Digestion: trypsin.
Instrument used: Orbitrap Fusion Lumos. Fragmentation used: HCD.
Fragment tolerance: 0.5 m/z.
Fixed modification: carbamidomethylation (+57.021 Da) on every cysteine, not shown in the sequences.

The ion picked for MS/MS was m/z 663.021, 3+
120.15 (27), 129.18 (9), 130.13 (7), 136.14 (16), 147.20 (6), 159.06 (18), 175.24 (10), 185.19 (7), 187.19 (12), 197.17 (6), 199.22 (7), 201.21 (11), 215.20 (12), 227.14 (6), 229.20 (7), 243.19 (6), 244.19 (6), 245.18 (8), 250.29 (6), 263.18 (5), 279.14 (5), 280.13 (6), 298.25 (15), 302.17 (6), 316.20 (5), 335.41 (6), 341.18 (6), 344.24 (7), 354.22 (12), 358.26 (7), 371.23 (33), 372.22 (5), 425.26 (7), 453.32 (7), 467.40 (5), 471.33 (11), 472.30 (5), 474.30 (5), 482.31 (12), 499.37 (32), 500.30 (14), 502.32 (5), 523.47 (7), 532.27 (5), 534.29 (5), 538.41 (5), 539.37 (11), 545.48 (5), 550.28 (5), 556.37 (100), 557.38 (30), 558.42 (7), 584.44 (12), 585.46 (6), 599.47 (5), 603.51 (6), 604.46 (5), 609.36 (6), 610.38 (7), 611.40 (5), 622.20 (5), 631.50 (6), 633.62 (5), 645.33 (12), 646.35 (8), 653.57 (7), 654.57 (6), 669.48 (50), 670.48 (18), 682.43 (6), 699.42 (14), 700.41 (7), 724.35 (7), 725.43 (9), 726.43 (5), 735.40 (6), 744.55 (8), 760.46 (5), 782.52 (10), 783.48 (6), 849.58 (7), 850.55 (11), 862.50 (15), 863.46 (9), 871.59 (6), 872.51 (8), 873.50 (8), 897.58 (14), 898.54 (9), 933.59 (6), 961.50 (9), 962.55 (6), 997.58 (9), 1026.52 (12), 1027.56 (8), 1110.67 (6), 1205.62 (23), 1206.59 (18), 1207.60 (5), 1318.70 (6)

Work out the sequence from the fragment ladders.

Since the precursor at m/z 663.021 has charge 3+, its neutral mass is 1986.041 Da.

The y ladder begins at 19.018 (water plus a proton) and is read from the C-terminus:
y1 175.24: +156.22 = R
y ion 499.37: +324.13 = an unresolved gap
y ion 556.37: +57.00 = G
y ion 669.48: +113.11 = L/I
y ion 782.52: +113.04 = L/I
y ion 897.58: +115.06 = D
y ion 1026.52: +128.94 = E
End of the y ladder to MH+: 960.53 = an unresolved gap

The b series is read from the N-terminus and starts from a proton (1.007):
b ion 358.26: +357.25 = an unresolved gap
b ion 471.33: +113.07 = L/I
b ion 584.44: +113.11 = L/I
b ion 699.42: +114.98 = D
b ion 862.50: +163.08 = Y
b ion 961.50: +99.00 = V
b ion 1205.62: +244.12 = a mass that would fit D + E, or F + P, or L/I + M, or M(+15.99) + P
b ion 1318.70: +113.08 = L/I

Together the steps give <gap 357.25>LLDYVEDLLG<gap 324.13>R, with each open stretch written as its mass. L is written for L/I.

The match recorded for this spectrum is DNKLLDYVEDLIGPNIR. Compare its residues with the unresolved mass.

- DNK: calculated 357.165, observed 357.25
- PNI: calculated 324.180, observed 324.13
The whole peptide comes to 1986.042 Da, against 1986.041 measured.

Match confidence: secure
Assigned peaks: {"immonium Y": 136.14, "y1": 175.24, "b3-NH3": 341.18, "b3": 358.26, "b4-H2O": 453.32, "b4": 471.33, "y4-NH3": 482.31, "y4": 499.37, "y4 iso1": 500.30, "y5-H2O": 538.41, "y5-NH3": 539.37, "y5": 556.37, "y5 iso1": 557.38, "b5": 584.44, "b10(2+)": 603.51, "y11(2+)": 645.33, "y6": 669.48, "y6 iso1": 670.48, "b6-NH3": 682.43, "b6": 699.42, "b6 iso1": 700.41, "y7": 782.52, "y7 iso1": 783.48, "b15(2+)": 850.55, "b7": 862.50, "b7 iso1": 863.46, "y8": 897.58, "y8 iso1": 898.54, "b8": 961.50, "b8 iso1": 962.55, "y9": 1026.52, "y9 iso1": 1027.56, "b10": 1205.62, "b10 iso1": 1206.59, "b11": 1318.70}